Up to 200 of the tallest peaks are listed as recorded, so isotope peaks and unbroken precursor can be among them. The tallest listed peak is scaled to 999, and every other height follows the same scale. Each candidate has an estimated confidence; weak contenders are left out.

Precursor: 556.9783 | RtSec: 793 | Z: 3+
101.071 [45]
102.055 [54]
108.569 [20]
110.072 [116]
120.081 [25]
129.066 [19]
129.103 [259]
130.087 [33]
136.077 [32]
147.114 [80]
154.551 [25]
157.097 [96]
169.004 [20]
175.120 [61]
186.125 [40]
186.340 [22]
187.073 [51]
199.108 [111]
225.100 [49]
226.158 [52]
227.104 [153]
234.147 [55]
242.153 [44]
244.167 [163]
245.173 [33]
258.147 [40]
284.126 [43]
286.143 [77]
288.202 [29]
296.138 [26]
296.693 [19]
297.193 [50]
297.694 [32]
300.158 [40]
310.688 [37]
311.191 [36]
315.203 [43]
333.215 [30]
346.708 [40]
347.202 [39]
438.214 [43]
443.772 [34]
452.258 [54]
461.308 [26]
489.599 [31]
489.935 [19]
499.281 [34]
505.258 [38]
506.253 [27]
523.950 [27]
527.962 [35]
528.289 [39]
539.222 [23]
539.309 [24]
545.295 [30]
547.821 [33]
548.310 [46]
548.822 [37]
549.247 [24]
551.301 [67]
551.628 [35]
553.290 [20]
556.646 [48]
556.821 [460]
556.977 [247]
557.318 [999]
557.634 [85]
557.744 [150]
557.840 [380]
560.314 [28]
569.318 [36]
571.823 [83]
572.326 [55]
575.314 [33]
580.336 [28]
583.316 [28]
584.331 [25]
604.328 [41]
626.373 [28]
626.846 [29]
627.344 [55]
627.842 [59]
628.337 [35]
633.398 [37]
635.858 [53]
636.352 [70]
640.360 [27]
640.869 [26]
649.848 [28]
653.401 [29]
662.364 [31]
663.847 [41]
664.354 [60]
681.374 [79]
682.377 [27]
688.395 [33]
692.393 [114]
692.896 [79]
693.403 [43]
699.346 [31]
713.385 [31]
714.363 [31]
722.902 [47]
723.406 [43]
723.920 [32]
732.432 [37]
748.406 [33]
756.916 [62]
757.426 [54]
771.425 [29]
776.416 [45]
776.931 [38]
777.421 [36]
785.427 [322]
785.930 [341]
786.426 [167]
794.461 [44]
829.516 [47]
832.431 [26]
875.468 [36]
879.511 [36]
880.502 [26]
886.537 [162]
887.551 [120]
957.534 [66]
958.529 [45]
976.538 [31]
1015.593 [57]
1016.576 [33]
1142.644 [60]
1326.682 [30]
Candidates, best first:
1. VGELQGKYLTQHAPK, almost certain
Elemental formula: C75H121N21O22
Monoisotopic mass: 1667.8995 Da
Precursor error: +8.1 ppm
Intensity explained: 42%
Taxon: Acididesulfobacillus acetoxydans
Precursor neutral mass: 1667.913 Da
Stretches of unproven order: G6-K7
Peak annotations: 147.114 (y1) | 244.167 (y2) | 315.203 (y3) | 452.258 (y4) | 681.374 (y6) | 794.461 (y7) | 957.534 (y8) | 1142.644 (y10) | 571.823 (y10²⁺) | 635.858 (y11²⁺) | 692.393 (y12²⁺) | 756.916 (y13²⁺) | 785.427 (y14²⁺) | 157.097 (b2) | 286.143 (b3) | 875.468 (b8) | 545.295 (b10²⁺) | 713.385 (b13²⁺) | 130.087 (y1-NH3) | 226.158 (y2-H2O) | 297.193 (y3-H2O) | 664.354 (y6-NH3) | 626.846 (y11-H2O²⁺) | 627.344 (y11-NH3²⁺) | 748.406 (y13-NH3²⁺) | 776.416 (y14-H2O²⁺) | 129.103 (a2) | 258.147 (a3) | 551.301 (parent-NH3³⁺) | 556.977 (parent³⁺) | 186.125 (internal GK) | 187.073 (internal GE) | 242.153 (internal LQ) | 300.158 (internal GEL) | 438.214 (internal TQHA) | 101.071 (imm Q) | 102.055 (imm E) | 110.072 (imm H) | 136.077 (imm Y) | 245.173 (y2 13C) | 572.326 (y10²⁺ 13C) | 627.842 (y11-NH3²⁺ 13C) | 682.377 (y6 13C) | 692.896 (y12²⁺ 13C) | 693.403 (y12²⁺ 13C2) | 785.930 (y14²⁺ 13C) | 786.426 (y14²⁺ 13C2)

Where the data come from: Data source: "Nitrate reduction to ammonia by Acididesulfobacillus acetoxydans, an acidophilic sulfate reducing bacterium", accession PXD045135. Origin (species): Acididesulfobacillus acetoxydans. Recorded for this sample: strain: DSM 29876; material: cells; medium: anoxic basal medium with glycerol and yeast extract; time: mid-exponential phase; treatment: sulfate as electron acceptor (20 mM sulfate). The proteins had been digested by trypsin. The fragmentation method was HCD, and the measurements were made on Orbitrap Exploris 480.